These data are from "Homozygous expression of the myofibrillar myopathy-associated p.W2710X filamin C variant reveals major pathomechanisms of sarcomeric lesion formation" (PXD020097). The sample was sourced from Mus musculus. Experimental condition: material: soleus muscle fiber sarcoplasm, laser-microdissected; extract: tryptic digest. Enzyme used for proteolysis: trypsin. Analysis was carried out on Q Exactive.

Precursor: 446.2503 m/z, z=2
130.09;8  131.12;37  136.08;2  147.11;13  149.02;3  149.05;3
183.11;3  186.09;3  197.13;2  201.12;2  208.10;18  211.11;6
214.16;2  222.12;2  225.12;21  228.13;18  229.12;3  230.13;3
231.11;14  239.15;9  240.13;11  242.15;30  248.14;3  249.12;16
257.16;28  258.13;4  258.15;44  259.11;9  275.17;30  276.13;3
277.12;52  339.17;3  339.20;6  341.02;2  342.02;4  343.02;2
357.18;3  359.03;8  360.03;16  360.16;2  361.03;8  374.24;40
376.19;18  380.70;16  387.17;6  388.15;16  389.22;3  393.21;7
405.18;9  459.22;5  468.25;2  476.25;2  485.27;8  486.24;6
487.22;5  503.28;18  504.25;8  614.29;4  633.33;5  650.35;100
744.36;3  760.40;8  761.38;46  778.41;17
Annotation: 147.11 [y1+ +K]; 275.17 [y2+ +Q]; 374.24 [y3+ +V]; 503.28 [y4+ +E]; 650.35 [y5+ +F]; 778.41 [y6+ +Q]; 242.15 [b2+ +LQ]; 389.22 [b3+ +F]; 130.09 [y1-NH3+]; 257.16 [y2-H2O+]; 258.15 [y2-NH3+]; 485.27 [y4-H2O+]; 633.33 [y5-NH3+]; 760.40 [y6-H2O+]; 761.38 [y6-NH3+]; 380.70 [y6-H2O++]; 225.12 [b2-NH3+]; 214.16 [a2+]; 201.12 [internal EV-CO]; 211.11 [internal EV-H2O]; 228.13 [internal VQ]; 229.12 [internal EV]; 248.14 [internal QF-CO]; 249.12 [internal FE-CO]; 259.11 [internal FE-H2O]; 276.13 [internal QF]; 277.12 [internal FE]; 339.17 [internal EVQ-H2O]; 357.18 [internal EVQ]; 376.19 [internal FEV]; 387.17 [internal QFE-H2O]; 405.18 [internal QFE]; 504.25 [internal QFEV]
Sequences that fit: {"LQFEVQK": "99%"}
Modifications: none | Calculated mass: 890.4862 Da | Precursor mass error: -0.1 ppm | Residues the ladder does not order: none